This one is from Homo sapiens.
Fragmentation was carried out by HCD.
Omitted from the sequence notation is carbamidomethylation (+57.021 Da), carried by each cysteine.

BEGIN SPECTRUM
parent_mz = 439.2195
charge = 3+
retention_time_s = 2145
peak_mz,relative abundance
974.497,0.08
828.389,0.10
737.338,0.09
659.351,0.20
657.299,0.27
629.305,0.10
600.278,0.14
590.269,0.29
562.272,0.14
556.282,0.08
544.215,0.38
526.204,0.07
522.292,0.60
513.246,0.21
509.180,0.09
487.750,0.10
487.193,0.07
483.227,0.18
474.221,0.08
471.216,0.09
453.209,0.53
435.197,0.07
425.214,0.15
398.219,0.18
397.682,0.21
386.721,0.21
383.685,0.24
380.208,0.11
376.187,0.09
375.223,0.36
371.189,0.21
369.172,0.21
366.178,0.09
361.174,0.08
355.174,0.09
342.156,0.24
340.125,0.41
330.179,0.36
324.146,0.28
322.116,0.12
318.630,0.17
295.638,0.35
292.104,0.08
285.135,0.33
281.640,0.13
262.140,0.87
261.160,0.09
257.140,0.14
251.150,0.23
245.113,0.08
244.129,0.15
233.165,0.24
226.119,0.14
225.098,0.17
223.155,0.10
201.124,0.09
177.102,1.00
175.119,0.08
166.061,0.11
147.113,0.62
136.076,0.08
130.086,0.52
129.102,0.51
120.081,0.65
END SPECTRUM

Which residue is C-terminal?
K, that is, lysine.

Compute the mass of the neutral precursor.
Mass (neutral) 1314.637 Da, computed as (m/z − 1.00728) × 3.

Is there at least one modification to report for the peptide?
No, none to report.

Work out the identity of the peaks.
120.08 -> immonium F | 129.10 -> y(1)-H2O | 130.09 -> y(1)-NH3 | 147.11 -> y(1) | 177.10 -> a(2) | 223.16 -> LH-CO internal | 225.10 -> HS internal | 233.17 -> FL-CO internal | 244.13 -> y(2)-H2O | 245.11 -> y(2)-NH3 | 251.15 -> LH internal | 257.14 -> FH-CO internal | 261.16 -> FL internal | 262.14 -> y(2) | 285.14 -> FH internal | 322.12 -> HSD-H2O internal | 324.15 -> b(3)-H2O | 330.18 -> y(5)++ | 340.13 -> HSD internal | 342.16 -> b(3) | 366.18 -> DLH internal | 371.19 -> y(9)+++ | 375.22 -> y(3) | 376.19 -> FLD internal | 386.72 -> y(6)++ | 397.68 -> b(7)++ | 398.22 -> LHF internal | 453.21 -> HSDL internal | 471.22 -> b(8)++ | 487.19 -> FHSD internal | 487.75 -> y(8)++ | 513.25 -> DLHF internal | 522.29 -> y(4) | 526.20 -> b(5)-H2O | 544.22 -> b(5) | 556.28 -> y(9)++ | 629.31 -> a(6) | 657.30 -> b(6) | 659.35 -> y(5) | 974.50 -> y(8)

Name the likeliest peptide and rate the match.
GFHSDLHFLDK
Conf.: 0.99